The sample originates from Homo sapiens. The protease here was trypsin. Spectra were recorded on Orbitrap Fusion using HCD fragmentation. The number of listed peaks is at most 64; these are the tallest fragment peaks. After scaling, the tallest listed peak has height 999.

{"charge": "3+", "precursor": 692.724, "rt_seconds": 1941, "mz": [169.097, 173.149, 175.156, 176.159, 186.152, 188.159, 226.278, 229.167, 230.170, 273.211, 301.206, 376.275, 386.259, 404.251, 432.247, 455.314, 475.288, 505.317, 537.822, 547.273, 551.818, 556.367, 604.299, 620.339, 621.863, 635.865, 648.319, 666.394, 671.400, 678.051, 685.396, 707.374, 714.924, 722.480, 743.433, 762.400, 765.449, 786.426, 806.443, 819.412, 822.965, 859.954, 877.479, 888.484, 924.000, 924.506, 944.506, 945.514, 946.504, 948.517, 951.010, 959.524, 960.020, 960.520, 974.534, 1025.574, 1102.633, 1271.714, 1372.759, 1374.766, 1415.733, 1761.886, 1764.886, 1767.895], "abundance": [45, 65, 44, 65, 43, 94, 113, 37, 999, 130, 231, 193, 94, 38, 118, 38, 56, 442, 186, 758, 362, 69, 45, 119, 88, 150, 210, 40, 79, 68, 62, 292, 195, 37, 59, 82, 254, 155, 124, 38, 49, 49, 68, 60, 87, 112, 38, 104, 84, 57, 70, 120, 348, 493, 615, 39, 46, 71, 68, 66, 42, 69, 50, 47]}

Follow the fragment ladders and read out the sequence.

The neutral mass calculated from the precursor m/z 692.724 and charge 3+ is 2075.150 Da.

Reading from the C-terminal end, the y series starts at water plus a proton (19.018):
y1 376.275: +357.257 = K(+229.16)
y2 505.317: +129.042 = E
y3 620.339: +115.022 = D
y4 707.374: +87.035 = S
y5 806.443: +99.069 = V
y6 877.479: +71.036 = A
y7 974.534: +97.055 = P
Going from the last y ion to the whole peptide (MH+): 1101.62 = a gap of unknown composition

From the N-terminus, the b series, with one proton (1.007) as its origin:
b1 301.206: +300.199 = A with the terminal +229.16
b2 432.247: +131.041 = M
b3 547.273: +115.026 = D
b4 648.319: +101.046 = T
b6 1102.633: +454.314 = possibly K(+229.16) + P (order not shown)

Result: [+229.1629]-AMDT{454.314}PAVSDEK[+229.1629], incomplete where a mass is shown.

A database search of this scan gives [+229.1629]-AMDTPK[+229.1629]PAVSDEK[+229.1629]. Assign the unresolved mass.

PK[+229.1629] weighs 454.311, for the gap of 454.314.
Calculated mass 2075.154 Da; observed 2075.150 Da.

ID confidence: high, 99%
Ions assigned: internal-PA (169.097), whole tag (230.170), a1 (273.211), b1 (301.206), y1 (376.275), a2 (404.251), b2 (432.247), internal-PK[+229.1629] (455.314), y2 (505.317), b3 (547.273), b6²⁺ (551.818), internal-TPK[+229.1629] (556.367), y3 (620.339), b8²⁺ (635.865), b4 (648.319), y8²⁺ (666.394), b9²⁺ (685.396), y4 (707.374), y9²⁺ (714.924), y10²⁺ (765.449), b11²⁺ (786.426), y5 (806.443), y11²⁺ (822.965), y6 (877.479), y12²⁺ (888.484), y7 (974.534), b6 (1102.633)